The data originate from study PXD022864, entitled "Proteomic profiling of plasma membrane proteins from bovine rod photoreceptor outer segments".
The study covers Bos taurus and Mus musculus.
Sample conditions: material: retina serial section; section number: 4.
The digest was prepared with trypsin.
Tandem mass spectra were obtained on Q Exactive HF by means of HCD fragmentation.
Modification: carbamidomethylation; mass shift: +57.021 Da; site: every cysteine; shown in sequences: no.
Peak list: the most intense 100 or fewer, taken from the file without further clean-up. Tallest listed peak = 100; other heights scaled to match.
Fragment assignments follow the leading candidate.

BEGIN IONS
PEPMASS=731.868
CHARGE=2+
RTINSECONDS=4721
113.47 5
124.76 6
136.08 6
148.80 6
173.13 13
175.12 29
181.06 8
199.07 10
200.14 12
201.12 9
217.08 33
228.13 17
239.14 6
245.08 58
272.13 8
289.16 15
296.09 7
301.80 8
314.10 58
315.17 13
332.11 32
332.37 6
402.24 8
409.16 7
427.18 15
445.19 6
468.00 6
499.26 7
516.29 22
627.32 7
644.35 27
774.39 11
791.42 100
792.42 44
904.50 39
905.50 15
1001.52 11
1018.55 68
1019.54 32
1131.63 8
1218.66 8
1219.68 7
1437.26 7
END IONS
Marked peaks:
175.12,y1 +R
289.16,y2 +N
402.24,y3 +L
516.29,y4 +N
644.35,y5 +Q
791.42,y6 +F
904.50,y7 +I
1018.55,y8 +N
1131.63,y9 +L
1218.66,y10 +S
245.08,b2 +DE
332.11,b3 +S
445.19,b4 +L
272.13,y2-NH3
499.26,y4-NH3
627.32,y5-NH3
774.39,y6-NH3
1001.52,y8-NH3
314.10,b3-H2O
427.18,b4-H2O
217.08,a2
173.13,SL-CO internal
200.14,LN-CO internal
201.12,SL internal
228.13,LN internal
315.17,SLN internal
792.42,y6 isotope
905.50,y7 isotope
Interpretation: DESLNIFQNLNR - 99%
PTMs: none
Molecular formula: C62H99N19O22
Theoretical neutral mass: 1461.7212 Da
Backbone bonds with an ion: 10 of 11
Measured neutral mass: 1461.721 Da